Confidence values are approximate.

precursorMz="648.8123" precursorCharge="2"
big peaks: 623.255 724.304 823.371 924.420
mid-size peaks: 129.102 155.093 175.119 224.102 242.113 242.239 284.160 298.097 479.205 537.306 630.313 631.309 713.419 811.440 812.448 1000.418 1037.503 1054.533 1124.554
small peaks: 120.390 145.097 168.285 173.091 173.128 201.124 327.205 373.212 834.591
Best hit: ATSITVTGSGSC(cam)R
Match probability: 99%
Competing matches: nothing close
Precursor mass error: -3.0 ppm
Backbone bonds with an ion: 8 of 12
Organism: Homo sapiens
Measured neutral mass: 1295.610 Da
Interpreted peaks:
- y9, 924.420
- y7, 724.304
- y8, 823.371
- y6, 623.255
- b3-18, 242.113
- y10, 1037.503
- y1, 175.119
- y4, 479.205
- internal SI-28, 173.128
- internal SI, 201.124
- b4, 373.212
- b2, 173.091
- a2, 145.097

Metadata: Species of origin: Homo sapiens. Sample details: material: retinal pigment epithelium, organelle-enriched fraction; clinical group: no AMD (Minnesota Grading System stage 1). Enzyme used for proteolysis: trypsin. Measured on Orbitrap Fusion Lumos.